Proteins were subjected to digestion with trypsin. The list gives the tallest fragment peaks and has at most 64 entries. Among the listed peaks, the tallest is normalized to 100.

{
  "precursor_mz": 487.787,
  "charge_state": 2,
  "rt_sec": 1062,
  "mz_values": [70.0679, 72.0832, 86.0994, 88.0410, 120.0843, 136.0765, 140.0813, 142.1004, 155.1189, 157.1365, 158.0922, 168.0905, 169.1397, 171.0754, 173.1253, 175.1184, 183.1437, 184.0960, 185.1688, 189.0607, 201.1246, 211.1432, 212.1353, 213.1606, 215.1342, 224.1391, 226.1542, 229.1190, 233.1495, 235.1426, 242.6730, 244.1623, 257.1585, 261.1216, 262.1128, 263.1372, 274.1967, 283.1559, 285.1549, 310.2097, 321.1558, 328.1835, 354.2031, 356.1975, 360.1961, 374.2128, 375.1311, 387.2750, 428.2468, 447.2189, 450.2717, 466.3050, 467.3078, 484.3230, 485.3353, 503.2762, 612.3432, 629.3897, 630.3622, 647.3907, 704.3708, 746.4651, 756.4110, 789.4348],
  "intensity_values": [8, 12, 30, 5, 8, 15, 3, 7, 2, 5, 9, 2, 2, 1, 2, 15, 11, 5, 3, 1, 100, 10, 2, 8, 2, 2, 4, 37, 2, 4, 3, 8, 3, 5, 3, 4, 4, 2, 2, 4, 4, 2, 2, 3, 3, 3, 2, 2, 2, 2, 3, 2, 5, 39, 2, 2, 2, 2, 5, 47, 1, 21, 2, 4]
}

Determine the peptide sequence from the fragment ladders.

The precursor at m/z 487.787, charge 2+, has a neutral mass of 973.559 Da.

y series | from C-terminus | start H2O + H+ (19.018):
y1 175.1184: +156.1006 = R
y2 274.1967: +99.0783 = V
y3 387.2750: +113.0783 = L/I
y4 484.3230: +97.0480 = P
y5 647.3907: +163.0677 = Y
y6 746.4651: +99.0744 = V
From the last y ion to the whole peptide (MH+): 228.10 = a gap that could be D + L/I, or E + V, or M + P, or N + N

b series, reading in from the N-terminus, initial value a proton (1.007):
b2 229.1190: +228.1117 = a gap that could be D + L/I, or E + V, or M + P
b3 328.1835: +99.0645 = V

Together the steps give [228.1117 Da]VYPLVR, with each open stretch written as its mass. L is written for L/I.

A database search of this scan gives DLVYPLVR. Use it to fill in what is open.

228.1117: DL, 228.111 by calculation
Peptide mass: 973.560 Da (calculated).

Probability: 0.99
Identified fragments: 175.12: y1 +R, 274.20: y2 +V, 387.28: y3 +L, 484.32: y4 +P, 242.67: y4^2, 647.39: y5 +Y, 746.47: y6 +V, 229.12: b2 +DL, 328.18: b3 +V, 158.09: y1-NH3, 257.16: y2-NH3, 467.31: y4-NH3, 630.36: y5-NH3, 88.04: a1, 201.12: a2, 185.17: internal-LV-CO, 211.14: internal-PL, 213.16: internal-LV, 235.14: internal-VY-CO, 261.12: internal-YP, 263.14: internal-VY, 310.21: internal-PLV, 360.20: internal-VYP, 374.21: internal-YPL, 70.07: immonium P, 72.08: immonium V, 86.10: immonium L/I, 136.08: immonium Y